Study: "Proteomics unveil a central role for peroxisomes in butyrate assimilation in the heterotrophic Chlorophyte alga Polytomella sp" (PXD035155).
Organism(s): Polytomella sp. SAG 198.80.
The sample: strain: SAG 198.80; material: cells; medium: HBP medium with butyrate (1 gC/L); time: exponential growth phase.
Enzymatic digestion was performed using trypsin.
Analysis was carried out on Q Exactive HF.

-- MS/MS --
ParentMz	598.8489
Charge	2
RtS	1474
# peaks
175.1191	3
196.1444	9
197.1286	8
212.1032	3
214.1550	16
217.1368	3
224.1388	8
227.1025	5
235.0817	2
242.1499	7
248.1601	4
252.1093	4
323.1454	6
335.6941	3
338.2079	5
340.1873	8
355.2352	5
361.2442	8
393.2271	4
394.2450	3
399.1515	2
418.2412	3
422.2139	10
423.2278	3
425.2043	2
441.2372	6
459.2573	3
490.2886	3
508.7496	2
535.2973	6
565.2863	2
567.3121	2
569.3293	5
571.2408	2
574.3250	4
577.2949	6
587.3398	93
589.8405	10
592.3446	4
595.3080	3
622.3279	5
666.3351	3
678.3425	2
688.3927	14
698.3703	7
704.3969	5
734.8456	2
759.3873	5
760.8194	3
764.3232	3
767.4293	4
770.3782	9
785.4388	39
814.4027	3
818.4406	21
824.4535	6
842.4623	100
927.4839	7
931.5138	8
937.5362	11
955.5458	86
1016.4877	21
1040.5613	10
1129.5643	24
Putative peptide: QLLGPTPELTK, 99%
Theoretical neutral mass: 1195.6812 Da
Order not fixed by the main ion series: Q1-L2, T10-K11
Labelled peaks: a2 = 214.16 | b2-H2O = 224.14 | PE internal = 227.10 | b2 = 242.15 | y2 = 248.16 | y6-H2O²⁺ = 335.69 | b3-NH3 = 338.21 | PEL internal = 340.19 | b3 = 355.24 | y3 = 361.24 | y7²⁺ = 393.23 | b4-H2O = 394.25 | PTPE internal = 425.20 | TPEL internal = 441.24 | y4 = 490.29 | y5-H2O = 569.33 | y5 = 587.34 | prec-H2O²⁺ = 589.84 | b6-H2O = 592.34 | y6 = 688.39 | y7-H2O = 767.43 | y7 = 785.44 | b8-H2O = 818.44 | y8-H2O = 824.45 | y8 = 842.46 | y9-H2O = 937.54 | y9 = 955.55